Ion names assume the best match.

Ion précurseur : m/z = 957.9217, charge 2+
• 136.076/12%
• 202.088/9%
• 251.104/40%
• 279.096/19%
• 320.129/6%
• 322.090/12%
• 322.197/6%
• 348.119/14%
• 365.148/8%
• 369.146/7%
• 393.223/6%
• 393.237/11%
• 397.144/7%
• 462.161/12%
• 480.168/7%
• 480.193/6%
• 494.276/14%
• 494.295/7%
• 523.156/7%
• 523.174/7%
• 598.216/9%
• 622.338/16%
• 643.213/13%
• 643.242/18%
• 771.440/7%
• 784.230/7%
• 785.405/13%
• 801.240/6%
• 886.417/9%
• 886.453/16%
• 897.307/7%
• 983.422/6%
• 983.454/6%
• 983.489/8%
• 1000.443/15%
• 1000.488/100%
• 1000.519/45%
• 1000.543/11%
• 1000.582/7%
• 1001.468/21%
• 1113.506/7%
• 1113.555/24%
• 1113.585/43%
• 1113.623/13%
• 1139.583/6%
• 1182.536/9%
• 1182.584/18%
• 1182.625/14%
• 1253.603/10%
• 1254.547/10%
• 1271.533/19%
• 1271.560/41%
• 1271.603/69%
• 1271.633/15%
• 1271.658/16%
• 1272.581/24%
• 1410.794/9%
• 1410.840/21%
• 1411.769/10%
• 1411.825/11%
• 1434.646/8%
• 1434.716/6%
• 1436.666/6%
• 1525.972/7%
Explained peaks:
393.223,y3
494.276,y4
622.338,y5
785.405,y6
886.453,y7
1000.488,y8
1113.555,y9
1436.666,y11
365.148,b3
983.454,y8-NH3
348.119,b3-NH3
462.161,b4-NH3
136.076,imm Y
Top hit: NYSNYC[Carbamidomethyl]INTYQTAFR 0.99
PTMs: carbamidomethylation on C6 | Calculated mass: 1913.8366 Da | Precursor error: -4.1 ppm | Species: Bacillus thuringiensis | Measured neutral mass: 1913.829 Da | Order not shown by the fragments: N1-S3, Y5-C6, A13-R15

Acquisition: Taxonomy: Bacillus thuringiensis. The sample: strain: CT-43. Digestion protease: trypsin.